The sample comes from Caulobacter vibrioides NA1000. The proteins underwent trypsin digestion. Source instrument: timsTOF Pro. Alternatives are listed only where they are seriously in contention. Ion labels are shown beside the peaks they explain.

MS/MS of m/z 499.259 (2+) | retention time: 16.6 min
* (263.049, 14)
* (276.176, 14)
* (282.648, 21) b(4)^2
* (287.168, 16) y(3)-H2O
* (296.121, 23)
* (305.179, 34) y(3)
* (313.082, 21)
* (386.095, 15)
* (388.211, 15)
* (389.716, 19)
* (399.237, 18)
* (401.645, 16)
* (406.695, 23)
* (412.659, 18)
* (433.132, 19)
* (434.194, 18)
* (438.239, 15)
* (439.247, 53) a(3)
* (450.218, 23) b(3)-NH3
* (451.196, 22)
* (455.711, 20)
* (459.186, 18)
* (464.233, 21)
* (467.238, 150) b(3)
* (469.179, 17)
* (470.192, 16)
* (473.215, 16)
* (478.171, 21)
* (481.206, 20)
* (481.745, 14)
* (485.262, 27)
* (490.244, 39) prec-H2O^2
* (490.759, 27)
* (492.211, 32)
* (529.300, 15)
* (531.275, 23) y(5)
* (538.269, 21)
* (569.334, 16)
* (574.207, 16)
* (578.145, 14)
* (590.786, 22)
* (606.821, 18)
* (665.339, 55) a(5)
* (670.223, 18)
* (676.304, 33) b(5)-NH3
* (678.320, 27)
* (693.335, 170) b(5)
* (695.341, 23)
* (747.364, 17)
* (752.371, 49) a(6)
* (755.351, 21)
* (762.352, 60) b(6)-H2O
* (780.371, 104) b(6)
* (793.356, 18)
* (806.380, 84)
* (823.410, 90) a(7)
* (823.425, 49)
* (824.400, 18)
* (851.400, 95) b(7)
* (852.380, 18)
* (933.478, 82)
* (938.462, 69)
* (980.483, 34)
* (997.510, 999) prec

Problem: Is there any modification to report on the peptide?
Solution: No, there is none to report.

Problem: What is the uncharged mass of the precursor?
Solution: In daltons, 996.503, from (m/z − 1.00728) × 2.

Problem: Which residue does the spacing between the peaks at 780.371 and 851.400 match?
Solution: The residue matching the gap of 71.029 is alanine (A), residue mass 71.037.

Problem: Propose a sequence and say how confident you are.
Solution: RFYPESAK
Est. probability: 95%
Could also be: -

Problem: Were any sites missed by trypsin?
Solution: Number missed: 1, directly after R1.

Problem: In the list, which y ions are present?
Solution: y3 and y5.